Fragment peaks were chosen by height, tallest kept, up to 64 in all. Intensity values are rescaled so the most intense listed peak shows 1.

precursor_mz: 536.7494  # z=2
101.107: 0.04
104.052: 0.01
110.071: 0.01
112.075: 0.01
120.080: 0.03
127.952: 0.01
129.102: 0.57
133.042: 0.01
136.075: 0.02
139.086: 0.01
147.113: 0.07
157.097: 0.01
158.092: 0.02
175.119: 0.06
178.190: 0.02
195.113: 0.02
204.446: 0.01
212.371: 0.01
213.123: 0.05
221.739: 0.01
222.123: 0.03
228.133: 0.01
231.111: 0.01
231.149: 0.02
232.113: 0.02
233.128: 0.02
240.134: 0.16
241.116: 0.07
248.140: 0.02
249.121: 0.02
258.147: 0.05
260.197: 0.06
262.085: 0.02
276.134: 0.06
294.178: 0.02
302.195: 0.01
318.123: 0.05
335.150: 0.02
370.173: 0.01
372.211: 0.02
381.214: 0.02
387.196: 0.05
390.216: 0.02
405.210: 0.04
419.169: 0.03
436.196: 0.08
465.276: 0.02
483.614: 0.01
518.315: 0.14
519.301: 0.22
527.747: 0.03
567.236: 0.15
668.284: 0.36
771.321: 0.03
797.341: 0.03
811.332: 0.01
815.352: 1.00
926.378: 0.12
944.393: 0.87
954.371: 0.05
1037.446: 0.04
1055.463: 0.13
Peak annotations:
- y(1) +R, 175.119
- y(2) +C(cam), 335.150
- y(3) +T, 436.196
- y(4) +M, 567.236
- y(5) +T, 668.284
- y(6) +F, 815.352
- y(7) +E, 944.393
- b(2) +KE, 258.147
- b(3) +F, 405.210
- y(1)-NH3, 158.092
- y(2)-NH3, 318.123
- y(3)-NH3, 419.169
- y(6)-H2O, 797.341
- y(7)-H2O, 926.378
- b(2)-H2O, 240.134
- b(2)-NH3, 241.116
- a(1), 101.107
- parent-H2O²⁺, 527.747
- int FT-H2O, 231.111
- int FT, 249.121
- int TC(cam), 262.085
- M immonium, 104.052
- F immonium, 120.080
- C(cam) immonium, 133.042
Assignment: KEFTMTC(cam)R 99%
PTMs: carbamidomethylation on C7
Formula: C44H73N13O14S2
Calculated monoisotopic mass: 1071.4841 Da
Precursor mass error: +0.1 ppm
Bonds covered: 7 of 7
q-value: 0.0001
Order not fixed by the main ion series: none

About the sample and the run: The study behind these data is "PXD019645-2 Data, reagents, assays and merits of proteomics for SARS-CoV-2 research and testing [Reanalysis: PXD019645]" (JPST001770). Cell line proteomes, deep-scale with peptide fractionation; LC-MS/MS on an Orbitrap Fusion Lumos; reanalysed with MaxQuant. Protein cleavage by trypsin. MS/MS acquired on Orbitrap Fusion Lumos.